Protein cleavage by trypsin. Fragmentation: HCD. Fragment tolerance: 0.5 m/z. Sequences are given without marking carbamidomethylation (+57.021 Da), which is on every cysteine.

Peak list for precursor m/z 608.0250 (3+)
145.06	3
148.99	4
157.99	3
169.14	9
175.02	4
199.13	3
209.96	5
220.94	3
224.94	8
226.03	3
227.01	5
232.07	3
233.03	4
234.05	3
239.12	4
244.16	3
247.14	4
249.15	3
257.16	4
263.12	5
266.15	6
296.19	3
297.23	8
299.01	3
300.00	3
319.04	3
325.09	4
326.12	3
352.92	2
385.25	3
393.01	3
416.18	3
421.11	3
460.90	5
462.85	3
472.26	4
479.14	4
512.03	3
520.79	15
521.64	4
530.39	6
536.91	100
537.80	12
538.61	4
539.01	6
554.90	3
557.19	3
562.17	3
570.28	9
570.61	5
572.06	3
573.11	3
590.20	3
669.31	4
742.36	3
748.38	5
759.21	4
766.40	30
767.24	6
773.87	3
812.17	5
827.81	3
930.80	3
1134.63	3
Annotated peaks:
ion	m/z
y1	175.02
y4	416.18
y5(2+)	257.16
y6	570.28
y7	669.31
y8	766.40
y12	1134.63
b9(2+)	472.26
y8-H2O	748.38
b5-H2O	557.19
b7-NH3	742.36
b10-NH3(2+)	520.79
a2	249.15
y8 M+1	767.24
Sequences that fit:
1) EFLGQLAALLPVGPGALR (very strong, 99%)
Mods: none
Mass error: +1.1 ppm
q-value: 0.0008
Order not fixed by the main ion series: E1-L6, A7-L9, G15-L17